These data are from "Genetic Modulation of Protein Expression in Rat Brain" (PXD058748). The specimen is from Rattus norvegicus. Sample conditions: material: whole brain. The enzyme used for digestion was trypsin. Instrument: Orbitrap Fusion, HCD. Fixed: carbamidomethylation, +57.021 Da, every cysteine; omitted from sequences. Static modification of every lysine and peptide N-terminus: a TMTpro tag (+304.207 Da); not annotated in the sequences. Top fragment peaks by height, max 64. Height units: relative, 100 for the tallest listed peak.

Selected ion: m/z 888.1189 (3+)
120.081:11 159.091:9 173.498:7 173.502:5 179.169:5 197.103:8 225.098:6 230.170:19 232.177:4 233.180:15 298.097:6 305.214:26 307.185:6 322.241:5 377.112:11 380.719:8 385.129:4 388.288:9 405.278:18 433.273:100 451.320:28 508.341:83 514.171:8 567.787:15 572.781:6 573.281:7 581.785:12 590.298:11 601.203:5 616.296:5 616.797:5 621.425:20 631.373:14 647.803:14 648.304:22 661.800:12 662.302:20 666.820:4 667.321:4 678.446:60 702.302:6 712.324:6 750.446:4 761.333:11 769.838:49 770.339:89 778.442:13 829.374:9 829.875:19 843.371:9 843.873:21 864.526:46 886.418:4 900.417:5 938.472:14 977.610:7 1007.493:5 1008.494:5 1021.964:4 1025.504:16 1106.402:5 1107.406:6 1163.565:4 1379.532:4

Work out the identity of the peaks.
120.081 F immonium | 159.091 W immonium | 197.103 int. SH-CO | 225.098 int. SH | 298.097 int. HC | 305.214 whole tag | 377.112 int. CTD | 385.129 int. CSH | 405.278 a1+ | 433.273 b1+ | 451.320 y1+ | 508.341 y2+ | 514.171 int. HCTD | 572.781 b7-H2O++ | 573.281 b7-H2O++ M+1 | 581.785 b7++ | 621.425 y3+ | 631.373 b3+ | 661.800 b8++ | 678.446 y4+ | 712.324 b9++ | 750.446 a4+ | 769.838 b10++ | 770.339 b10++ M+1 | 778.442 b4+ | 843.371 b11++ | 864.526 y5+ | 938.472 b5+ | 977.610 y6+ | 1007.493 b6-H2O+ | 1008.494 b6-H2O+ M+1 | 1025.504 b6+

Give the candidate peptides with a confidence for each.
- QPTFCSHCTDFIWGIGK (confidence 0.99)